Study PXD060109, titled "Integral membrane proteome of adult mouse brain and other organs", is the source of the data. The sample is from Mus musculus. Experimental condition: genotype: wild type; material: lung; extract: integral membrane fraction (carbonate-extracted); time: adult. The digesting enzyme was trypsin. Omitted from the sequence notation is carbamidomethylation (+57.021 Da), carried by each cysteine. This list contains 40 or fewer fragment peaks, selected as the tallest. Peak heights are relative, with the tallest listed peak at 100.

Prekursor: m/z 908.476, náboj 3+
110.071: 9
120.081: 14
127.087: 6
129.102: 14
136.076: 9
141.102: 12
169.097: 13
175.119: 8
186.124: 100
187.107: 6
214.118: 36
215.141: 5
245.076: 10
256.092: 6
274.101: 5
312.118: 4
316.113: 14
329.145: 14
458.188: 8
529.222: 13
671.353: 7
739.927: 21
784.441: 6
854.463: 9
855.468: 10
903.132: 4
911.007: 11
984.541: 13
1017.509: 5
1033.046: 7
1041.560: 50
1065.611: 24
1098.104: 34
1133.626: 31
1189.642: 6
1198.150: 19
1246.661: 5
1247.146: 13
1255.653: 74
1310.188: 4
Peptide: NVDEAINFINDREKPLALYVFSR (very high)
Modifications: none
Explained intensity: 87%
Bond coverage: 14 of 22
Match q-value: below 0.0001
Stretches of unproven order: N1-V2, N10-D11, R12-K14, P15-L16, Y19-S22
Labelled peaks: 175.119 is y1, 671.353 is y5, 784.441 is y6, 855.468 is y7, 1065.611 is y9, 739.927 is y12^2, 854.463 is y14^2, 911.007 is y15^2, 984.541 is y16^2, 1041.560 is y17^2, 1098.104 is y18^2, 1133.626 is y19^2, 1198.150 is y20^2, 1255.653 is y21^2, 214.118 is b2, 329.145 is b3, 458.188 is b4, 529.222 is b5, 1033.046 is y17-NH3^2, 1189.642 is y20-NH3^2, 1246.661 is y21-H2O^2, 1247.146 is y21-NH3^2, 312.118 is b3-NH3, 186.124 is a2, 245.076 is DE internal, 316.113 is DEA internal, 120.081 is F immonium, 136.076 is Y immonium